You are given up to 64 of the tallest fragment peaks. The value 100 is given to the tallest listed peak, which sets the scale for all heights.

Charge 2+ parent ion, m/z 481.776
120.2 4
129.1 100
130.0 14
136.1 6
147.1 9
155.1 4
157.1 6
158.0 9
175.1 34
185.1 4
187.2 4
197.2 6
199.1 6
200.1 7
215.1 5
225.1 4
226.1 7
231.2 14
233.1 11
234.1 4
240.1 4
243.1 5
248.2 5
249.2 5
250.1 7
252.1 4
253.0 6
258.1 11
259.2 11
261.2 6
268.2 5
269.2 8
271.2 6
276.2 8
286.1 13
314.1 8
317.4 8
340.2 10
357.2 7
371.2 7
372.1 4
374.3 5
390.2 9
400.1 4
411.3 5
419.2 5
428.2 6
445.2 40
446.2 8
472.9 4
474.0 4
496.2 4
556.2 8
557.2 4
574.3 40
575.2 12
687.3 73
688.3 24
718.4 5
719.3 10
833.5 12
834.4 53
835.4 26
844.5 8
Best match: ERAAM(+15.99)LKK (90%) / KFIEAAQR (5%)
Mods: oxidation on M5
Molecular formula: C40H75N13O12S
Calculated monoisotopic mass: 961.5379 Da
Intensity explained: 23%
Bond coverage: 5 of 7
Observed mass: 961.537 Da
Residues the ladder does not order: M5-K7
Peak annotations under the best match: y1-H2O = 129.1, y1 = 147.1, a2 or y2-NH3 = 258.1, b2-NH3 = 269.2, b2 = 286.1, b3-NH3 = 340.2, b3 = 357.2, b4 = 428.2, y7 = 833.5

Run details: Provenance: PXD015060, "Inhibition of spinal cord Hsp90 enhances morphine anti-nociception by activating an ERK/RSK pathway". Material from Mus musculus was analysed. Sample details: material: spinal cord lysate; extract: SDS-PAGE gel slice, in-gel trypsin digest. MS used: Orbitrap Fusion Lumos. Fragments were measured at unit resolution, so match them within 0.5 m/z.